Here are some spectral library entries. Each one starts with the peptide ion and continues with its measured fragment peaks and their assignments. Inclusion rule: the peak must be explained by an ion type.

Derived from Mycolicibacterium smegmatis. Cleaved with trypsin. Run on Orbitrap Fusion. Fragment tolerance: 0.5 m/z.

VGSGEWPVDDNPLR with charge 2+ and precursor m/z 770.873
	[129.16,7] <a2>
	[157.13,8] <b2>
	[159.05,21] <imm W>
	[175.11,30] <y1>
	[301.18,12] <b4>
	[385.23,11] <y3>
	[402.35,6] <a5>
	[412.26,6] <b5-H2O>
	[463.34,7] <y8(2+)>
	[499.29,33] <y4>
	[588.32,9] <a6>
	[614.37,17] <y5>
	[616.29,9] <b6>
	[721.45,7] <y13(2+)>
	[729.35,13] <y6>
	[730.44,6] <y6 M+1>
	[828.39,8] <y7>
	[925.56,100] <y8>
	[926.51,24] <y8 M+1>
	[1111.57,25] <y9>
	[1156.70,50] <b11>
	[1157.67,10] <b11 M+1>
Confidence: 98%